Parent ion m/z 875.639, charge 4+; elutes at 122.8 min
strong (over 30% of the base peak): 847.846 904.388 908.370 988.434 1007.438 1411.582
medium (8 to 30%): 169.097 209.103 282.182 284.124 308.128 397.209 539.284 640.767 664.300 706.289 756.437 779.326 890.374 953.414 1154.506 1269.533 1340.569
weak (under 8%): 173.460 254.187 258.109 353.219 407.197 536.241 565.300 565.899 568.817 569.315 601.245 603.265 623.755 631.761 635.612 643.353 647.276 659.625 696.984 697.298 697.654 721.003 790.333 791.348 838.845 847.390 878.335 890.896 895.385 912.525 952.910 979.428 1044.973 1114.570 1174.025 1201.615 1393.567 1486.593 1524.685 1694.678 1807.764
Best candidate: AHC[+58.0055]LSEVEHDTMPADLPAIAADFVEDQEVC[+58.0055]K, probability 0.90
Precursor neutral mass: 3498.527 Da
Fragment annotation: 847.846 [b15(2+)], 904.388 [b16(2+)], 908.370 [y7], 988.434 [b18(2+)], 1007.438 [y8], 1269.533 [y10], 1340.569 [y11], 284.124 [internal PAD], 1154.506 [y9], 779.326 [y6], 308.128 [y2], 706.289 [b12(2+)], 169.097 [internal PA], 539.284 [internal PAIAAD], 209.103 [b2], 953.414 [b17(2+) M+1], 664.300 [y5], 640.767 [b11(2+)], 952.910 [b17(2+)], 536.241 [y4], 1807.764 [b16], 353.219 [internal PAIA], 1044.973 [b19(2+)], 407.197 [y3], 258.109 [internal QE], 790.333 [b14(2+)], 1393.567 [b12-H2O], 635.612 [b17(3+)], 838.845 [b15-H2O(2+)], 1694.678 [b15], 565.300 [internal PADLPA], 647.276 [y5-NH3], 895.385 [b16-H2O(2+)], 631.761 [b11-H2O(2+)], 1524.685 [y13], 603.265 [b16(3+)], 979.428 [b18-H2O(2+)], 696.984 [b19(3+)]
Another precursor seems to contribute: IPADVDPLTITSSLSSDGVLTVNGPR (3+), giving 282.182 [b3], 397.209 [b4], 643.353 [y6], 756.437 [y7], 912.525 [y9], 1201.615 [y12]

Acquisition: Species sampled: Mus musculus. Recorded for this sample: material: placental extracellular vesicles; time: embryonic day 10.5; extract: size exclusion chromatography EVs, gel band. The digestion used trypsin. Source instrument: Orbitrap Fusion.